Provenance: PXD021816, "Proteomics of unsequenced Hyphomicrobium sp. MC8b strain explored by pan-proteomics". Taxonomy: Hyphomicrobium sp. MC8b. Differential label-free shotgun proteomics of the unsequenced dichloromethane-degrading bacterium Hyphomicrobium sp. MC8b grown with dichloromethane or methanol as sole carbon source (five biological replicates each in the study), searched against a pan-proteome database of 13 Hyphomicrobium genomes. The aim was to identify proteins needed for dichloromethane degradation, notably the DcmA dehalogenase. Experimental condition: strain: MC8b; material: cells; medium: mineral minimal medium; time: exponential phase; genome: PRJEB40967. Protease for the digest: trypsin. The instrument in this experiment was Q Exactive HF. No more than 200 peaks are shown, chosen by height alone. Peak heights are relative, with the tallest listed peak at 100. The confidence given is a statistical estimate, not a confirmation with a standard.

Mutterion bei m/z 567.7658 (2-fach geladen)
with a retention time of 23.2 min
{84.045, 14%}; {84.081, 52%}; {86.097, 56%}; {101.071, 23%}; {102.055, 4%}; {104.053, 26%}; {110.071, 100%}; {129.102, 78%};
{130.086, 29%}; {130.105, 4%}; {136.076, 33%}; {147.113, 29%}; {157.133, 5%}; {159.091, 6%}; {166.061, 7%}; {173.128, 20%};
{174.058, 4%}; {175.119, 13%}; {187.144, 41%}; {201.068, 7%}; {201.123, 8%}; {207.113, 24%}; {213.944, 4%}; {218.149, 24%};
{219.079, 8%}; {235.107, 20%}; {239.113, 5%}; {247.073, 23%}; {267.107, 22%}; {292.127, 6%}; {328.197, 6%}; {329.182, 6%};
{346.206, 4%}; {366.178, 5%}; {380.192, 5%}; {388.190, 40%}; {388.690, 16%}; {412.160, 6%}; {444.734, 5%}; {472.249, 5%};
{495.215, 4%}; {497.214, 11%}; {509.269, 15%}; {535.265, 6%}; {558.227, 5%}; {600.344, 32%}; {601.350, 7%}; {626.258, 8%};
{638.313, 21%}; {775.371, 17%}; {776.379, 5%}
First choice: MDIHEYQAK
Probability: 99%
Next best: -
Modified residues: none | Monoisotopic mass: 1133.5175 Da | Precursor mass error: -0.4 ppm | Share of listed intensity explained: 78% | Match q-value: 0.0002 | Order not fixed by the main ion series: M1-D2
Identified fragments:
y1 147.113
y2 218.149
y3 346.206
y4 509.269
y5 638.313
y6 775.371
y6²⁺ 388.190
y7²⁺ 444.734
b2 247.073
b4 497.214
b5 626.258
y1-H2O 129.102
y1-NH3 130.086
y2-NH3 201.123
y3-H2O 328.197
y3-NH3 329.182
a2 219.079
int. HE-CO 239.113
int. HE 267.107
int. YQ 292.127
int. DIH 366.178
int. IHE 380.192
int. DIHE 495.215
int. HEYQ 558.227
imm. E-H2O 84.045
imm. K-NH3 84.081
imm. L/I 86.097
imm. Q 101.071
imm. E 102.055
imm. M 104.053
imm. H 110.071
imm. Y 136.076
y1-H2O+i 130.105
y6²⁺+i 388.690
y6+i 776.379